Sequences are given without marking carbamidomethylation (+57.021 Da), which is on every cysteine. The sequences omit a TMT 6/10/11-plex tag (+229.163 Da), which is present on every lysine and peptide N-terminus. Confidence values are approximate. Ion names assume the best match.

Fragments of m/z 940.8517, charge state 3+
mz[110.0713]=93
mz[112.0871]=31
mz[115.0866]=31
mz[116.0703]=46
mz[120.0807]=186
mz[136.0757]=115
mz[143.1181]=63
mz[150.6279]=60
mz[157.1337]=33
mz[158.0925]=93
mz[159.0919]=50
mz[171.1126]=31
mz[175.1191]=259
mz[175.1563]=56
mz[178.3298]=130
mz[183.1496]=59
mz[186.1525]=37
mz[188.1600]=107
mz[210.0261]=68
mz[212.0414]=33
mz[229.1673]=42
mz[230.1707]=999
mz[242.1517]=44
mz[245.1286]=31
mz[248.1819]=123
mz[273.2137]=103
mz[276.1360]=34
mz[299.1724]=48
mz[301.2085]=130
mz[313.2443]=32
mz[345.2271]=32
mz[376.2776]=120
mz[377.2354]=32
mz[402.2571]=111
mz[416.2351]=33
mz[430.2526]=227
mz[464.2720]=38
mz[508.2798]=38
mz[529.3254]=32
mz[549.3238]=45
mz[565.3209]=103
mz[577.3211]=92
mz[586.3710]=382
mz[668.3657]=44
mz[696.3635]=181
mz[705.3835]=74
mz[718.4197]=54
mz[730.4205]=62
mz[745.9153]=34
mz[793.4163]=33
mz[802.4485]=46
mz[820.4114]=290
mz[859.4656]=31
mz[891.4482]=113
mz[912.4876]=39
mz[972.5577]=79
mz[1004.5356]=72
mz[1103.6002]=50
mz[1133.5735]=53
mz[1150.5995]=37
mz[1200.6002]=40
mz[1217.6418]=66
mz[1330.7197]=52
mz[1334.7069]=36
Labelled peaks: 175.1191 -> y1 | 345.2271 -> y3 | 586.3710 -> y5 | 802.4485 -> y7 | 972.5577 -> y9 | 1103.6002 -> y10 | 1217.6418 -> y11 | 1330.7197 -> y12 | 301.2085 -> b1 | 430.2526 -> b2 | 577.3211 -> b3 | 705.3835 -> b4 | 820.4114 -> b5 | 891.4482 -> b6 | 1004.5356 -> b7 | 1133.5735 -> b8 | 745.9153 -> b9^2+ | 158.0925 -> y1-17 | 1200.6002 -> y11-17 | 273.2137 -> a1 | 402.2571 -> a2 | 549.3238 -> a3 | 143.1181 -> int GI-28 | 171.1126 -> int GI | 242.1517 -> int LQ | 276.1360 -> int FQ | 299.1724 -> int LQG | 112.0871 -> R-17 immonium | 120.0807 -> F immonium | 230.1707 -> cleaved tag
Peptide call: AEFQDALEKLNMGITDLQGLR
Match probability: 99%
Chemical formula: C118[13C]8H208N30[15N]2O38S
Monoisotopic mass: 2819.5257 Da
Intensity explained: 65%
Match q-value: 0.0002
Precursor neutral mass: 2819.533 Da
Order not fixed by the main ion series: G13-I14, T15-D16, L17-Q18, G19-L20

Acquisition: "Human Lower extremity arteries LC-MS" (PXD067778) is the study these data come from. Source organism: Homo sapiens. Digestion protease: trypsin. Note that the data were acquired on TripleTOF 5600 with HCD fragmentation.